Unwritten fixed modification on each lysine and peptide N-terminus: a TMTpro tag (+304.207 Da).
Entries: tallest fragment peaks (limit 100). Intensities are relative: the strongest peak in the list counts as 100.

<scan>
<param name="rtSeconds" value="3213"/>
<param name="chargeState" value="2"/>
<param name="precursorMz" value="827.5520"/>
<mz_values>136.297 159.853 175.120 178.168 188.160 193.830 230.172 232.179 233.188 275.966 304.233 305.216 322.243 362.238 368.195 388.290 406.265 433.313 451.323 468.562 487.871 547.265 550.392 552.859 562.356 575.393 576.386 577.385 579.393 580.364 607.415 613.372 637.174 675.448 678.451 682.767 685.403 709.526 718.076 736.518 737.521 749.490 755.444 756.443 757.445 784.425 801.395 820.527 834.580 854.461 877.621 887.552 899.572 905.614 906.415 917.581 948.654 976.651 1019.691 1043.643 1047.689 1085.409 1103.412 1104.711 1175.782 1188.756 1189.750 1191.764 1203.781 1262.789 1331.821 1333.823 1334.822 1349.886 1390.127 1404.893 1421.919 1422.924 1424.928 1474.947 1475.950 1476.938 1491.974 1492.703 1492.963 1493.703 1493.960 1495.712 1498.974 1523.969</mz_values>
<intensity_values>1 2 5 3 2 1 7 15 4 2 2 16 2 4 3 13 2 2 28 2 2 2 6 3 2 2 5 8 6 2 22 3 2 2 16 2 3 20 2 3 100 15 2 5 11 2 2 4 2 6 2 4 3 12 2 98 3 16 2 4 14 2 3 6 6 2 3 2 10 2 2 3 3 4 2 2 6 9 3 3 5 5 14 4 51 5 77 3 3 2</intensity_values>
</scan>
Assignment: KPAAAGVK (confidence 99%)
PTMs: only the fixed ones | Chemical formula: C57[13C]21H135N13[15N]6O18 | Calculated monoisotopic mass: 1653.0759 Da | Explained intensity: 52% | Bonds covered: 7 of 7 | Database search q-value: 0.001 | Measured neutral mass: 1653.089 Da | Stretches of unproven order: none
Matched peaks: b1 737.521, y7 917.581, y1 451.323, y3 607.415, a1 709.526, b4 976.651, intact tag 305.216, y4 678.451, y5 749.490, b5 1047.689, b3 905.614, b7 1203.781, b6 1104.711, y2 550.392, a7 1175.782, y6 820.527, int PAAAG 368.195, a4 948.654, b6++ 552.859, b2 834.580, a5 1019.691, a3 877.621, y1-H2O 433.313

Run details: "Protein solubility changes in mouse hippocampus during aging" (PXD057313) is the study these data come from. Sample from Mus musculus. Recorded for this sample: run type: fraction series; material: hippocampus; fraction: 20. The proteins were cleaved with trypsin. These are HCD spectra acquired on Orbitrap Exploris 480.